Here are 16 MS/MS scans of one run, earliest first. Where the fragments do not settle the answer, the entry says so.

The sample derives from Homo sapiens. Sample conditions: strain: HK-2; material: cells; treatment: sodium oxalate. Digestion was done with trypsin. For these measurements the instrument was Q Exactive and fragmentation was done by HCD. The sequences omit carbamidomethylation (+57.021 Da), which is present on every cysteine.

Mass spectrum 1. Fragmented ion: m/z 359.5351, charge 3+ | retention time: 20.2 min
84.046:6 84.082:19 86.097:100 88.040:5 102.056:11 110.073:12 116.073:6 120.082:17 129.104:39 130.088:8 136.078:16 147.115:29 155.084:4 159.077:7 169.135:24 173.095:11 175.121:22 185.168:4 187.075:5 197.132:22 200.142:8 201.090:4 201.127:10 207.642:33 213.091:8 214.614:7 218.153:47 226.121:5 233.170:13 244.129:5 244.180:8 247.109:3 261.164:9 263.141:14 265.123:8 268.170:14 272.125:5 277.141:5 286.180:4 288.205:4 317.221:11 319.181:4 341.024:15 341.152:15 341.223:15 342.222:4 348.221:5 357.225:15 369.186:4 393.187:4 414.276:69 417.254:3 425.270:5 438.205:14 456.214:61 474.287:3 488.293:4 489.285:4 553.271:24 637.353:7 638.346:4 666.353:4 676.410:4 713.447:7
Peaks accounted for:
147.115 → y1
341.223 → y3
713.447 → y6
357.225 → y6++
201.090 → b2
129.104 → y1-H2O
130.088 → y1-NH3
173.095 → a2
84.046 → E-H2O immonium
84.082 → K-NH3 immonium
102.056 → E immonium
120.082 → F immonium
136.078 → Y immonium
Peptide call: AEYPFKPPK 40%
Measured neutral mass: 1075.583 Da

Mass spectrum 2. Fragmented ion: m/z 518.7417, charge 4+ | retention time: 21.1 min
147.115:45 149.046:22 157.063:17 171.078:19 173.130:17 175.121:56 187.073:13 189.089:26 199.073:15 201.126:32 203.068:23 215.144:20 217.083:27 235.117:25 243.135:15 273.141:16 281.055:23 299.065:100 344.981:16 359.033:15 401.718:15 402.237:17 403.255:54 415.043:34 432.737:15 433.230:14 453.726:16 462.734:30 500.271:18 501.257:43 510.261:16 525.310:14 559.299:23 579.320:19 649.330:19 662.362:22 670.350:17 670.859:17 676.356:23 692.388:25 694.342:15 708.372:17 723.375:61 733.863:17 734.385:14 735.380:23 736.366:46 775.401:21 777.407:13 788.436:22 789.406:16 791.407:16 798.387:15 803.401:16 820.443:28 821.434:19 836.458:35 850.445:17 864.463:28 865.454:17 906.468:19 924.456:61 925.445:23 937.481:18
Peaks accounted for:
175.121 → y1
559.299 → y9++
676.356 → y11++
733.863 → y12++
798.387 → y13++
217.083 → b2
199.073 → b2-H2O
189.089 → a2
Peptide call: ESEMEDAYHEHQANLLR 75%
Measured neutral mass: 2070.938 Da

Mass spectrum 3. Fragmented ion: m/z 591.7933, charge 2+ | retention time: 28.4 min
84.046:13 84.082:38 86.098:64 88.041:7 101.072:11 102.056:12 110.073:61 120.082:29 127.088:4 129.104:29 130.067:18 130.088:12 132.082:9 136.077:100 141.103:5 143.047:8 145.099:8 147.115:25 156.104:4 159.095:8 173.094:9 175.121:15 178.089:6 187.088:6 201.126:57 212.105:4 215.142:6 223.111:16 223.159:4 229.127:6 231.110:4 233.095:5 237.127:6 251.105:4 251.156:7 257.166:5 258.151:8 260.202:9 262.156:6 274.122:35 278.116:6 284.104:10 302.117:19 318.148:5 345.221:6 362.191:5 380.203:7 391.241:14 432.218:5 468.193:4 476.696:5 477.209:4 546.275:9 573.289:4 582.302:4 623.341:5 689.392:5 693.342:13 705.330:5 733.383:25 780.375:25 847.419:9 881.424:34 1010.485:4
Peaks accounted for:
147.115 → y1
391.241 → y3
733.383 → y6
847.419 → y7
1010.485 → y8
173.094 → b2
129.104 → y1-H2O
130.088 → y1-NH3
318.148 → b3-H2O
145.099 → a2
84.082 → K-NH3 immonium
120.082 → F immonium
136.077 → Y immonium
Peptide call: ATYNPNMPFK 80%
Measured neutral mass: 1181.572 Da

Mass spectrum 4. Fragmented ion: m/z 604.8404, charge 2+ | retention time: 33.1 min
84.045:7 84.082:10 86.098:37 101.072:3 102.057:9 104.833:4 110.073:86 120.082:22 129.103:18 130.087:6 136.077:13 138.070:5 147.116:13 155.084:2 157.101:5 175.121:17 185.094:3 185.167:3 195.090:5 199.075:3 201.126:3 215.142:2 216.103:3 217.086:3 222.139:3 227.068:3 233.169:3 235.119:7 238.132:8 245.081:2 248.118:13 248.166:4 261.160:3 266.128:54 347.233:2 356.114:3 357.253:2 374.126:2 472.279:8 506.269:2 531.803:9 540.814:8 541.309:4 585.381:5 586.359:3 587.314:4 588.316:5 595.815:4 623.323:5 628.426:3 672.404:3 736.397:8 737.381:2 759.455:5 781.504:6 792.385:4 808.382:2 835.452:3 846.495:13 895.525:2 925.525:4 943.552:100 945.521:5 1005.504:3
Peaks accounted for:
175.121 → y1
628.426 → y5
759.455 → y6
846.495 → y7
943.552 → y8
472.279 → y8++
540.814 → y9++
266.128 → b3
808.382 → b8
531.803 → y9-H2O++
248.118 → b3-H2O
101.072 → a2
238.132 → a3
185.094 → int. PS
195.090 → int. GH
235.119 → int. HP
86.098 → L/I immonium
110.073 → H immonium
Peptide call: AGHPSMNLLLR 99%
Error: +13.8 ppm; Bonds covered: 7 of 10; Measured neutral mass: 1207.666 Da; Termini: one end was not made by the enzyme; Order not shown by the fragments: A1-G2, N7-L8

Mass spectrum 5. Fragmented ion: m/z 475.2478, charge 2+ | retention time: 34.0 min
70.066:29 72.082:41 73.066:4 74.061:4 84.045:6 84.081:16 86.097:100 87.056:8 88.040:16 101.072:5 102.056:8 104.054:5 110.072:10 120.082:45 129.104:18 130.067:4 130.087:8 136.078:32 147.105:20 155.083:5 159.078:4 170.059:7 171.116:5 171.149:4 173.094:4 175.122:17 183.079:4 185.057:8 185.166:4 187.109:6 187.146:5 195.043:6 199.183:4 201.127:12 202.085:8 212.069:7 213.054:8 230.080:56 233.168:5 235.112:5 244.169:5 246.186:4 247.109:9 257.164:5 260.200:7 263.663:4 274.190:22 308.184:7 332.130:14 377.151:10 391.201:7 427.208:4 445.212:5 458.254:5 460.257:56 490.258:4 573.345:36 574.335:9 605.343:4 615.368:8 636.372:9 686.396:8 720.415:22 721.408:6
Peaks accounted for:
175.122 → y1
274.190 → y2
460.257 → y4
573.345 → y5
720.415 → y6
230.080 → b2
377.151 → b3
257.164 → y2-NH3
212.069 → b2-H2O
213.054 → b2-NH3
88.040 → a1
202.085 → a2
171.116 → int. LG
72.082 → V immonium
84.045 → E-H2O immonium
86.097 → L/I immonium
87.056 → N immonium
102.056 → E immonium
120.082 → F immonium
Peptide call: DNFLGEVR 98%
Error: +15.3 ppm; Bonds covered: 5 of 7; Measured neutral mass: 948.481 Da; Termini: one end was not made by the enzyme; Order not shown by the fragments: D1-N2, G5-E6

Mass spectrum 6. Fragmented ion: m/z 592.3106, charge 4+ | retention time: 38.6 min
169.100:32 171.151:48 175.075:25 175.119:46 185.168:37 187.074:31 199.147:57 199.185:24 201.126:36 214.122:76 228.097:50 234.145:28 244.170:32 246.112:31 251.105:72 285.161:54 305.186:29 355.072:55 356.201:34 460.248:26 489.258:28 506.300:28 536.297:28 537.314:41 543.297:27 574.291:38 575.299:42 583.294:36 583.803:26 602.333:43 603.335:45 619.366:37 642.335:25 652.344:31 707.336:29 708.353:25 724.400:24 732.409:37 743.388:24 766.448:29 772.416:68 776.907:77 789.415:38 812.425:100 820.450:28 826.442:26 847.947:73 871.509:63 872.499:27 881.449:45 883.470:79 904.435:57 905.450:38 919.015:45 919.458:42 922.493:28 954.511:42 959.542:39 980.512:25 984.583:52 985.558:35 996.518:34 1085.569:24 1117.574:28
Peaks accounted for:
537.314 → y5
652.344 → y6
881.449 → y8
980.512 → y9
1117.574 → y10
776.907 → y14++
812.425 → y15++
847.947 → y16++
883.470 → y17++
954.511 → y19++
175.075 → b2
246.112 → b3
743.388 → b17++
228.097 → b3-H2O
583.294 → b8-H2O
789.415 → p+++
214.122 → int. AAA
285.161 → int. AAAA
Peptide call: SSAAAAAAAAAGQIHHVTQN[Deamidated]GGLYK 90%
Error: +15.1 ppm; Bonds covered: 12 of 24; Measured neutral mass: 2365.213 Da; Order not shown by the fragments: G12-H15, T18-Q19, G21-K25

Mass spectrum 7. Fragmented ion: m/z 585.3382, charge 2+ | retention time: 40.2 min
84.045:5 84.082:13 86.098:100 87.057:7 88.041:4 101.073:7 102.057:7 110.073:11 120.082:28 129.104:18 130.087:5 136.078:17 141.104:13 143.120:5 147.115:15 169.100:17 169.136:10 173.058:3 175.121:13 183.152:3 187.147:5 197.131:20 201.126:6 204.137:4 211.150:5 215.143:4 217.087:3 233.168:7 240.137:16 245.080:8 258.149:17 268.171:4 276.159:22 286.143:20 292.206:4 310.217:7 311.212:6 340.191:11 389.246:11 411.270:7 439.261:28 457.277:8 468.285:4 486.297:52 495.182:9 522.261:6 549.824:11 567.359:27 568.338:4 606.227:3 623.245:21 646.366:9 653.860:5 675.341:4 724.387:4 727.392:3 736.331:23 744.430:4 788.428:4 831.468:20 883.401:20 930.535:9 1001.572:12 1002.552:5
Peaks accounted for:
175.121 → y1
744.430 → y6
831.468 → y7
930.535 → y8
1001.572 → y9
549.824 → y10++
169.100 → b2
240.137 → b3
141.104 → a2
258.149 → int. AVS
268.171 → int. PAV
84.045 → E-H2O immonium
86.098 → L/I immonium
88.041 → D immonium
102.057 → E immonium
Peptide call: APAVSEDLVIR 80%
Measured neutral mass: 1168.662 Da

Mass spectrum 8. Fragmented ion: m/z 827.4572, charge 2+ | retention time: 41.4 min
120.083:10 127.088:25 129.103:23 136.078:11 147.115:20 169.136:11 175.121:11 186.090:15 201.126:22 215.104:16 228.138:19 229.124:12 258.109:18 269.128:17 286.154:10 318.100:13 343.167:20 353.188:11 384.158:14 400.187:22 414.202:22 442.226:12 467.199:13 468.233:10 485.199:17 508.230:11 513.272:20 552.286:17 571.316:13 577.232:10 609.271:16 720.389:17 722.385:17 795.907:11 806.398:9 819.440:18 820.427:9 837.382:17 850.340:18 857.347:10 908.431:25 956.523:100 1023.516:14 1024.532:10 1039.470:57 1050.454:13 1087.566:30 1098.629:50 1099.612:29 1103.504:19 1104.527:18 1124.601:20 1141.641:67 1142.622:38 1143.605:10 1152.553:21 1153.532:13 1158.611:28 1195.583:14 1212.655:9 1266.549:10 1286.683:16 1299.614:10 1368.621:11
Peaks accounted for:
147.115 → y1
1141.641 → y10
571.316 → y10++
1212.655 → y11
720.389 → y13++
215.104 → b2
442.226 → b4
513.272 → b5
129.103 → y1-H2O
1124.601 → y10-NH3
806.398 → b8-H2O
Peptide call: VDINAPDVEVQGK[Carbamyl]VK 30%
Measured neutral mass: 1652.900 Da

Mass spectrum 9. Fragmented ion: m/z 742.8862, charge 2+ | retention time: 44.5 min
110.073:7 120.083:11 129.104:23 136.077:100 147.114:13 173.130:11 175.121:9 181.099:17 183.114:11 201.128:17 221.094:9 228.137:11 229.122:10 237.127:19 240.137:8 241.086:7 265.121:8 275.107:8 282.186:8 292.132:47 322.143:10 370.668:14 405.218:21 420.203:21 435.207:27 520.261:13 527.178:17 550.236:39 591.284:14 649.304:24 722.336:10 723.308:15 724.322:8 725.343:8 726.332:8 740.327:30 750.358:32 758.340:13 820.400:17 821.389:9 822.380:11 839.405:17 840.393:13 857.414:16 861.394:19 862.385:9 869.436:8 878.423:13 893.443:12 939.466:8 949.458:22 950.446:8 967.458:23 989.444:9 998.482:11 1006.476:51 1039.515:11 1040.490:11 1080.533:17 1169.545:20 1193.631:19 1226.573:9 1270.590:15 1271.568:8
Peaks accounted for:
147.114 → y1
591.284 → y6
820.400 → y8
967.458 → y9
1080.533 → y10
1193.631 → y11
292.132 → b2
405.218 → b3
129.104 → y1-H2O
949.458 → y9-H2O
275.107 → b2-NH3
120.083 → F immonium
136.077 → Y immonium
Peptide call: YQLLFTQGSGENK 85%
Error: +18.3 ppm; Bonds covered: 6 of 12; Measured neutral mass: 1483.758 Da; Termini: one end was not made by the enzyme; Order not shown by the fragments: Y1-Q2, T6-Q7, G8-N12

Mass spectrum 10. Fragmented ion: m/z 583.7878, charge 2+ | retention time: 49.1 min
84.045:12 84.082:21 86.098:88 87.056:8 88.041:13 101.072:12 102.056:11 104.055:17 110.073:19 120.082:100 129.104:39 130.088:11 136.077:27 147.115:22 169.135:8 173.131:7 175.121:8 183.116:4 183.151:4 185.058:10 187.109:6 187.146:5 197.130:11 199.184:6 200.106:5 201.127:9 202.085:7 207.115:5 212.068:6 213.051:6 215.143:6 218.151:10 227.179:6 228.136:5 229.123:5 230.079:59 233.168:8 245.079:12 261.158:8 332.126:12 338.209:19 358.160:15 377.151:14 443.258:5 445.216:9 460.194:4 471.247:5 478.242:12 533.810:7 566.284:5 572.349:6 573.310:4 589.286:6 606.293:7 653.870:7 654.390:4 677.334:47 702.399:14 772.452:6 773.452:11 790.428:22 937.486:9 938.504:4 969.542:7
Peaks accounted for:
147.115 → y1
218.151 → y2
478.242 → y4
606.293 → y5
677.334 → y6
790.428 → y7
937.486 → y8
230.079 → b2
377.151 → b3
129.104 → y1-H2O
130.088 → y1-NH3
201.127 → y2-NH3
212.068 → b2-H2O
213.051 → b2-NH3
88.041 → a1
202.085 → a2
200.106 → int. AQ
460.194 → int. AQME
84.045 → E-H2O immonium
84.082 → K-NH3 immonium
86.098 → L/I immonium
87.056 → N immonium
101.072 → Q immonium
102.056 → E immonium
104.055 → M immonium
120.082 → F immonium
Peptide call: DNFLAQMEAK 99%
Error: +14.8 ppm; Bonds covered: 7 of 9; Measured neutral mass: 1165.561 Da; Termini: one end was not made by the enzyme; Order not shown by the fragments: D1-N2, M7-E8

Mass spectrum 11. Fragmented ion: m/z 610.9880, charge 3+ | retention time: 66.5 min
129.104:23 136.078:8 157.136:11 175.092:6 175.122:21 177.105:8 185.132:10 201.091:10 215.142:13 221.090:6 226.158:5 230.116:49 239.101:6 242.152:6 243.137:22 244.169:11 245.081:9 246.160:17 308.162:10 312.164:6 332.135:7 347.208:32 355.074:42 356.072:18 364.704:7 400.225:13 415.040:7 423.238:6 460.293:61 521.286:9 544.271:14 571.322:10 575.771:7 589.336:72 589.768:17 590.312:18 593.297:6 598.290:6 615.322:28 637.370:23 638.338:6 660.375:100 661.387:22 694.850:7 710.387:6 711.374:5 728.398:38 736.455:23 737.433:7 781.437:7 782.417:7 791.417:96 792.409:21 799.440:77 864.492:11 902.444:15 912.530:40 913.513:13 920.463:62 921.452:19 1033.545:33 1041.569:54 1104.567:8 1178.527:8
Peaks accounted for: no assignments
Peptide call: not identified
Measured neutral mass: 1829.942 Da

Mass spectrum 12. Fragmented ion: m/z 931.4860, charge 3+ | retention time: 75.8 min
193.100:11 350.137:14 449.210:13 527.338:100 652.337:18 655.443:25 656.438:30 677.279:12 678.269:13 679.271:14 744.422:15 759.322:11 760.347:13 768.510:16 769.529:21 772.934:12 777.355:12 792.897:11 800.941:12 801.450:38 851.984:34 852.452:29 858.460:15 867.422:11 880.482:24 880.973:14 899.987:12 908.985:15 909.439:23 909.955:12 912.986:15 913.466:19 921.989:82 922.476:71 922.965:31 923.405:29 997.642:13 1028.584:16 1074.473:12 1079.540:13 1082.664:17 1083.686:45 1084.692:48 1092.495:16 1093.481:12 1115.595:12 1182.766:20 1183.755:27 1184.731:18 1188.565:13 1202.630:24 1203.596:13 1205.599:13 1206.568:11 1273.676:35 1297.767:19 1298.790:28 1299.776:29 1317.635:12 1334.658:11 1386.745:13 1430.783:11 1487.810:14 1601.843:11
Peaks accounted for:
858.460 → y8
1115.595 → y11
1202.630 → y12
1273.676 → y13
1386.745 → y14
Peptide call: NHEEEVK[Carbamyl]GLQAQIASSGLTVEVDAPK 30%
Measured neutral mass: 2791.436 Da

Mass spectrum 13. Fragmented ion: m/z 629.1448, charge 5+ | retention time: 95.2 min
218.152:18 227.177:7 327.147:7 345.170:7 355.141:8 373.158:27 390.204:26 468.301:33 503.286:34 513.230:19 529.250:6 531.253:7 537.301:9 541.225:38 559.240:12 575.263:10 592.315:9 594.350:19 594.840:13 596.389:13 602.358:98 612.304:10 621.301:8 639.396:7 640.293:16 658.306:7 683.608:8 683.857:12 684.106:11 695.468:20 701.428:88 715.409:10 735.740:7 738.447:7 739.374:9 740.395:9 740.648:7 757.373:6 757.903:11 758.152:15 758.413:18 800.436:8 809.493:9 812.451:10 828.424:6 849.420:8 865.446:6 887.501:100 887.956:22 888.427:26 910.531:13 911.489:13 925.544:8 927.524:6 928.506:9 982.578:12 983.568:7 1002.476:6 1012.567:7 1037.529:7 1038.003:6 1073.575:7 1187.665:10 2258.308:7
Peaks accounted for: no assignments
Peptide call: not identified
Measured neutral mass: 3140.688 Da

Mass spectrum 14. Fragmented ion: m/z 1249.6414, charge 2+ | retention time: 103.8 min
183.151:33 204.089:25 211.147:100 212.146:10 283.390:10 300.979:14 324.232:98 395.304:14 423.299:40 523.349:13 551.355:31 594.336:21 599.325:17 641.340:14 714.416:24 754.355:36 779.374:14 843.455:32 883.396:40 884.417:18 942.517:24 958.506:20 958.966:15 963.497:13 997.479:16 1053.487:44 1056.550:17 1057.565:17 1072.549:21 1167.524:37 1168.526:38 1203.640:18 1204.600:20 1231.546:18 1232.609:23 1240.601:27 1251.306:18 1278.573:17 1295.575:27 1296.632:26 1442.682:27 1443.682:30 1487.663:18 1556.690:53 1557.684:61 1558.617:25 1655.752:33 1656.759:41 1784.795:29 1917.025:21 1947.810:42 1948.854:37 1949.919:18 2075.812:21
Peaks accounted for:
594.336 → y6
754.355 → y7
883.396 → y8
1053.487 → y10
1167.524 → y11
1442.682 → y13
1556.690 → y14
1655.752 → y15
1784.795 → y16
211.147 → b2
324.232 → b3
423.299 → b4
551.355 → b5
714.416 → b6
843.455 → b7
942.517 → b8
1203.640 → b10
1278.573 → y12-NH3
884.417 → y16-NH3++
183.151 → a2
395.304 → a4
1240.601 → p-H2O++
1168.526 → y11 M+1
1443.682 → y13 M+1
1557.684 → y14 M+1
1656.759 → y15 M+1
Peptide call: PLIVQYEVNFQNGIECGGAYVK 99%
Error: +14.8 ppm; Bonds covered: 14 of 21; Measured neutral mass: 2497.268 Da; Order not shown by the fragments: P1-L2, G13-I14, G17-K22

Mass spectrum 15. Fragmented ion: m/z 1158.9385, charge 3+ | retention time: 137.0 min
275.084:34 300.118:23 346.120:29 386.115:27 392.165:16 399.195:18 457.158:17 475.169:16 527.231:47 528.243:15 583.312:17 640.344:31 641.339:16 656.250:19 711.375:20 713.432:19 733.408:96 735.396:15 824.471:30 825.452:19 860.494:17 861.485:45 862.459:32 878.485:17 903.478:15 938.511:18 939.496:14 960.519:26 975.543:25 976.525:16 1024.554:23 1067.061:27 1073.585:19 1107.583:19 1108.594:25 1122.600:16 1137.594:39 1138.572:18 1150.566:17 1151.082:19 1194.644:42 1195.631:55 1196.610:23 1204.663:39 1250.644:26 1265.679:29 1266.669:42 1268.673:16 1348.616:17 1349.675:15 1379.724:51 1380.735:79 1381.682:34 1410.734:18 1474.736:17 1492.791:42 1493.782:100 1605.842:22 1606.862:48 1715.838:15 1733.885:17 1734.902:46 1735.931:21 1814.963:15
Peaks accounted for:
1381.682 → y24++
713.432 → b6
860.494 → b7
975.543 → b8
1204.663 → b10
1073.585 → b18++
583.312 → b5-NH3
1195.631 → b20-NH3++
Peptide call: LNKPFLFDTKPLIVQYEVNFQNGIECGGAY 60%
Measured neutral mass: 3473.794 Da

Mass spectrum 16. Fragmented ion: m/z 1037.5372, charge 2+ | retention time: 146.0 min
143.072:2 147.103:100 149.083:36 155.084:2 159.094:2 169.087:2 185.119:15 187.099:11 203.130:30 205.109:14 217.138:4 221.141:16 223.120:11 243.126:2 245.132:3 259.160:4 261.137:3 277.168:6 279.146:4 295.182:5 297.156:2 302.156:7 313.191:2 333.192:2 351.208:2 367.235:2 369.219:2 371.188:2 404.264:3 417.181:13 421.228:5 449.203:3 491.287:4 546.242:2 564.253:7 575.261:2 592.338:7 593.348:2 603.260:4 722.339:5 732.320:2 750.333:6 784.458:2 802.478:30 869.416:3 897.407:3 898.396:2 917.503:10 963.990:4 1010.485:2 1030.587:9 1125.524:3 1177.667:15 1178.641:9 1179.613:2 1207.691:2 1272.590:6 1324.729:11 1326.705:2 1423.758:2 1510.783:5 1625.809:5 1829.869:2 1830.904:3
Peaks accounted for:
491.287 → y5
592.338 → y6
802.478 → y8
917.503 → y9
1030.587 → y10
1177.667 → y11
1324.729 → y12
1510.783 → y13
1625.809 → y14
963.990 → y17++
245.132 → b2
302.156 → b3
564.253 → b5
750.333 → b6
897.407 → b7
1272.590 → b10
784.458 → y8-H2O
546.242 → b5-H2O
732.320 → b6-H2O
217.138 → a2
722.339 → a6
417.181 → int. PGFD
603.260 → int. PGFDW
159.094 → W immonium
Peptide call: FPGFDWFFLDPITSSGIK 99%
Error: +16.9 ppm; Bonds covered: 12 of 17; Measured neutral mass: 2073.060 Da; Termini: one end was not made by the enzyme; Order not shown by the fragments: P11-I12, S14-K18